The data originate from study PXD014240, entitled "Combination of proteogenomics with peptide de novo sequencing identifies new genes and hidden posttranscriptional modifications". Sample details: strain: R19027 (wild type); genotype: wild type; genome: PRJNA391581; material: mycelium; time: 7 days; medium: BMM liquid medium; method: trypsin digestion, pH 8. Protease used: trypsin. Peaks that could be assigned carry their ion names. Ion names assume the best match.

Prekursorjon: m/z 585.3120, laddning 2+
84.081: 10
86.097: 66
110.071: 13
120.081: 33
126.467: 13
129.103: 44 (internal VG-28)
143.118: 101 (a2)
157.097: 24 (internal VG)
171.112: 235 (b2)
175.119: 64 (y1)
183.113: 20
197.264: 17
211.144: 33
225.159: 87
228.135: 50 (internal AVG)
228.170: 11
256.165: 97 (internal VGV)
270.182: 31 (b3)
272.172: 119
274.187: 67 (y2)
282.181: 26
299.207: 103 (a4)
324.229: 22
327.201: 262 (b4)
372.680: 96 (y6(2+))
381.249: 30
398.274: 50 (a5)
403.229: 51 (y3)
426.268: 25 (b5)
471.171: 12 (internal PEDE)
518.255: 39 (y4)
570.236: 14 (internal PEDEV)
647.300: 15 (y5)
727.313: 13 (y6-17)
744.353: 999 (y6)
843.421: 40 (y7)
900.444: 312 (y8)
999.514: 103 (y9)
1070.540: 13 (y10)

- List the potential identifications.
  VAVGVPEDEVR
Estimated confidence: very strong

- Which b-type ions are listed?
  b2, b3, b4 and b5.

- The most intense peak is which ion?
  Peak m/z 744.353 -> y6: the last 6 residues (PEDEVR), charge 1+.

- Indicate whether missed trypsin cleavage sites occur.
  Missed sites: 0.